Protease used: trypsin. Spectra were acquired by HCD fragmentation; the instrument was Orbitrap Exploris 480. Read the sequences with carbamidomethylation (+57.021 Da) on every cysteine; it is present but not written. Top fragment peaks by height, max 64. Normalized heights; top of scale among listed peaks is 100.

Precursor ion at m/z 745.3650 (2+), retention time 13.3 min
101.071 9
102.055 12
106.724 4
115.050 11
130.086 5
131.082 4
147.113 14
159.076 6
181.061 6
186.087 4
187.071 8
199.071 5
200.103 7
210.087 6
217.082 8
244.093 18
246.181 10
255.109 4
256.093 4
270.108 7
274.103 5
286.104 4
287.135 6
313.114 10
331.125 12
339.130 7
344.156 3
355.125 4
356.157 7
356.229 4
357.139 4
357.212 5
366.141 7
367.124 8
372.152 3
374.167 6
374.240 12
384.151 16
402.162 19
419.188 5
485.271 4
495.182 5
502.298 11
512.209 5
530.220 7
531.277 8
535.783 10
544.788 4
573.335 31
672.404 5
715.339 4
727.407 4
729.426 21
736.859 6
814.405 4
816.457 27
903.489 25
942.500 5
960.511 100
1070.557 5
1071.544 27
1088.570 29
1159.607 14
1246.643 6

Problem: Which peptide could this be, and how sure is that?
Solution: GGQ(deam)SAQGSSGVAQQVK
Probability: 98%

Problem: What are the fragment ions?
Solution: immonium Q = 101.071, b2 = 115.050, y1-NH3 = 130.086, int. SA-CO = 131.082, y1 = 147.113, int. SA = 159.076, int. QG = 186.087, int. GQ(deam) = 187.071, int. Q(deam)S-H2O = 199.071, int. AQ = 200.103, int. Q(deam)S = 217.082, b3 = 244.093, y2 = 246.181, int. GQ(deam)S-H2O = 256.093, int. GQ(deam)S = 274.103, int. SAQ = 287.135, b4-H2O = 313.114, b4 = 331.125, int. SAQG = 344.156, y3-H2O = 356.229, y3-NH3 = 357.212, a5 = 374.167, y3 = 374.240, b5-H2O = 384.151, b5 = 402.162, y4-NH3 = 485.271, y4 = 502.298, b6-H2O = 512.209, b6 = 530.220, y11-H2O++ = 535.783, y11++ = 544.788, y5 = 573.335, y6 = 672.404, y7 = 729.426, parent-NH3++ = 736.859, y8 = 816.457, y9 = 903.489, y10-H2O = 942.500, y10 = 960.511, y11-H2O = 1070.557, y11-NH3 = 1071.544, y11 = 1088.570, y12 = 1159.607, y13 = 1246.643

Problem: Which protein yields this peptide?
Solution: Phosphate-binding protein (pstS, A0ABY3H6U9, Streptomyces albidoflavus), residues 229 to 244.

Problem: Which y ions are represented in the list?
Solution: y1, y2, y3, y4, y5, y6, y7, y8, y9, y10, y11, y12 and y13.

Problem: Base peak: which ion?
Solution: The signal at m/z 960.511 is annotated y10: the last 10 residues (GSSGVAQQVK), charge 1+.